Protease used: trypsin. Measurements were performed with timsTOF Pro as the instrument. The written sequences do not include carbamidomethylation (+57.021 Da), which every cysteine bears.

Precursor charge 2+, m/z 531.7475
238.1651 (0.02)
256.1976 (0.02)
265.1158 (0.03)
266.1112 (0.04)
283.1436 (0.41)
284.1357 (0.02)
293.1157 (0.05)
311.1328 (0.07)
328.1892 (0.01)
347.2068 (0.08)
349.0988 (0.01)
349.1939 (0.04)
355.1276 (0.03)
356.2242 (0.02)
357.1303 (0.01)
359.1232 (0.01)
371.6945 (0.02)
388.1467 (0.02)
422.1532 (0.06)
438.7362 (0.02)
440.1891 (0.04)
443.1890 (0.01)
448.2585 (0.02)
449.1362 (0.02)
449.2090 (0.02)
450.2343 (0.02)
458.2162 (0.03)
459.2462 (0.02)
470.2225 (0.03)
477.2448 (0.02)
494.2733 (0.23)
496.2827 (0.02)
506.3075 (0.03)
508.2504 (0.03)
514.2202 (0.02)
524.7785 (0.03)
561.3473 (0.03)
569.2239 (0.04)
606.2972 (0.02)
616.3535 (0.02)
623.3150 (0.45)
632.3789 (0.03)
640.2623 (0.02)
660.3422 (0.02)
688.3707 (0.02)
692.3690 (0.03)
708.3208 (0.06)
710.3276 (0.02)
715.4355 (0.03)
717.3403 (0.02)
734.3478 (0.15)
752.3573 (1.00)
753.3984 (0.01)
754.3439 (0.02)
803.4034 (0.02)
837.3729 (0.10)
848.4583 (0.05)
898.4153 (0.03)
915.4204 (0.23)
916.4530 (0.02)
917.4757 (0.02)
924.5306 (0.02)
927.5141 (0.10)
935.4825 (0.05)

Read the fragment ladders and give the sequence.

The precursor m/z of 531.7475 at charge 2+ translates to a neutral mass of 1061.480 Da.

y series, read from the C-terminus, starting from water plus a proton (19.018):
y? 347.2068: +328.1890 = unidentified residues
y? 494.2733: +147.0665 = F
y? 623.3150: +129.0417 = E
y? 752.3573: +129.0423 = E
y? 915.4204: +163.0631 = Y
MH+ minus the last y ion: 147.07 = F

Putting the steps together: FYEEF[328.1890]. This is not a full sequence.

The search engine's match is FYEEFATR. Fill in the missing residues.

ATR weighs 328.186, for the gap of 328.1890.
Total: 1061.482 Da calculated, 1061.480 Da from the precursor.

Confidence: confident, 99%
Annotated peaks: 283.14 a2; 293.12 internal YE; 347.21 y3; 422.15 internal YEE; 449.21 y7-H2O++; 458.22 y7++; 477.24 y4-NH3; 494.27 y4; 569.22 b4; 623.32 y5; 734.35 y6-H2O; 752.36 y6; 915.42 y7